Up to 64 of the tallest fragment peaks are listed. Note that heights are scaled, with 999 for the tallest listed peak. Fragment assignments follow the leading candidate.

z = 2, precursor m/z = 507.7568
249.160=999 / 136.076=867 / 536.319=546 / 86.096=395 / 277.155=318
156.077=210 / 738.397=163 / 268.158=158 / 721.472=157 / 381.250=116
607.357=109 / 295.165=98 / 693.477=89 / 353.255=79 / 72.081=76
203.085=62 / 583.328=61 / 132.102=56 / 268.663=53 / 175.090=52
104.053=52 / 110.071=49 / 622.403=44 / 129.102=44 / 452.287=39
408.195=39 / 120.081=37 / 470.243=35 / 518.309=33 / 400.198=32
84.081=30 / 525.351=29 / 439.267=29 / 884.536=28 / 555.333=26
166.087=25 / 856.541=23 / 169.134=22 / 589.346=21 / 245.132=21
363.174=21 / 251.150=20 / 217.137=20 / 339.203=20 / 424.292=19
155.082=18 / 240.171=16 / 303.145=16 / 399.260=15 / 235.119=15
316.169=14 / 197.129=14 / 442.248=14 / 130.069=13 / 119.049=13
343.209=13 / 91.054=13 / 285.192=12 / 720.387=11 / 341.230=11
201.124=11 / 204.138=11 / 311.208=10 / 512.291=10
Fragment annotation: y1+ (166.09), y2+ (303.15), y3+ (400.20), b2+ (203.09), a2+ (175.09), V immonium (72.08), L/I immonium (86.10), M immonium (104.05), H immonium (110.07), F immonium (120.08)
Putative peptide: MAVEIAPHF
Estimated confidence: fairly high
Protein: Tetratricopeptide repeat protein 17 (TTC17, Q96AE7) | Location: 1076-1084 | Taxon: Homo sapiens | Observed mass: 1013.499 Da | Residues whose order the peaks leave open: M1-A2, V3-A6
Probable second peptide in the scan: LARLAPVYL [z=2] - y1+ (132.10), y2+ (295.17), b3+ (341.23), b5+ (525.35), b6+ (622.40), b7+ (721.47), b8+ (884.54)

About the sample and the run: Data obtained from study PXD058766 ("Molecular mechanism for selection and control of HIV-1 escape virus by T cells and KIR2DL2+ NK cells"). Species listed for the study: Homo sapiens and Human immunodeficiency virus 1. Sample conditions: strain: CD4.221-C*12:02; material: B lymphoblastoid cells; treatment: HIV-1 NL4-3 PolV472A infection; genotype: virus Pol V472A mutant; time: 3 days post infection; extract: HLA class I peptides (W6/32 immunoprecipitation); fraction: even fraction pool. The experiment did not involve protease digestion of the sample. The instrument was Q Exactive HF.